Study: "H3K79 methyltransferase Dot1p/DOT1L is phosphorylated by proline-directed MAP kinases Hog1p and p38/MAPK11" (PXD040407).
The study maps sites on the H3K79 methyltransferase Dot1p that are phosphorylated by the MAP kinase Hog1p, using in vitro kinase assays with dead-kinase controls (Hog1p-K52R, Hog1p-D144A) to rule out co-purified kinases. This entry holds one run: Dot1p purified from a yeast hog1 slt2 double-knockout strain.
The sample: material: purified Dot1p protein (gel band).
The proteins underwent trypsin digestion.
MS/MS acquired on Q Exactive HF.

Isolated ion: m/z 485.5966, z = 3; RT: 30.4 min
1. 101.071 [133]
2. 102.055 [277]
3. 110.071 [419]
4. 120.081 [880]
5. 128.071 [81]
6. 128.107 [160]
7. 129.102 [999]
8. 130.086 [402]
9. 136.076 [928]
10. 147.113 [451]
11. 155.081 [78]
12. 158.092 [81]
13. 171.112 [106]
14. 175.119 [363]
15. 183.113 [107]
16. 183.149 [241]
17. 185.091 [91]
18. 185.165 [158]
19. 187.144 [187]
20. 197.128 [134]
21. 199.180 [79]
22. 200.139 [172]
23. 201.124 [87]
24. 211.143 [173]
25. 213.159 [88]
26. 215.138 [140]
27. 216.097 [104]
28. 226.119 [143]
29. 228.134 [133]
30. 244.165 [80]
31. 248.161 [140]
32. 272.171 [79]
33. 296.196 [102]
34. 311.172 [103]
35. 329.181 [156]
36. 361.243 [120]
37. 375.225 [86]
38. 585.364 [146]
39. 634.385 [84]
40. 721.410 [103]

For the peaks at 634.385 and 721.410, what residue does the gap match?
The observed gap, 87.025, agrees with the residue mass of serine (S), 87.032.

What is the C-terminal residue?
K, lysine.

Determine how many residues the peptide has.
A total of 13 residues.

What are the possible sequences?
ITNIEYSSSVLTK
P(correct): 99%
Also possible: -

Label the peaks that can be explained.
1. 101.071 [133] unassigned
2. 102.055 [277] E immonium
3. 110.071 [419] unassigned
4. 120.081 [880] unassigned
5. 128.071 [81] unassigned
6. 128.107 [160] unassigned
7. 129.102 [999] y1-H2O
8. 130.086 [402] y1-NH3
9. 136.076 [928] Y immonium
10. 147.113 [451] y1
11. 155.081 [78] unassigned
12. 158.092 [81] unassigned
13. 171.112 [106] unassigned
14. 175.119 [363] unassigned
15. 183.113 [107] unassigned
16. 183.149 [241] unassigned
17. 185.091 [91] unassigned
18. 185.165 [158] unassigned
19. 187.144 [187] a2
20. 197.128 [134] b2-H2O
21. 199.180 [79] unassigned
22. 200.139 [172] unassigned
23. 201.124 [87] unassigned
24. 211.143 [173] unassigned
25. 213.159 [88] unassigned
26. 215.138 [140] b2
27. 216.097 [104] unassigned
28. 226.119 [143] unassigned
29. 228.134 [133] unassigned
30. 244.165 [80] unassigned
31. 248.161 [140] y2
32. 272.171 [79] unassigned
33. 296.196 [102] unassigned
34. 311.172 [103] b3-H2O
35. 329.181 [156] b3
36. 361.243 [120] y3
37. 375.225 [86] unassigned
38. 585.364 [146] unassigned
39. 634.385 [84] y6
40. 721.410 [103] y7

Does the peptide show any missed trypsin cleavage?
None present.

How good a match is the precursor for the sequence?
m/z (calc) = 485.5961; error = +1.1 ppm.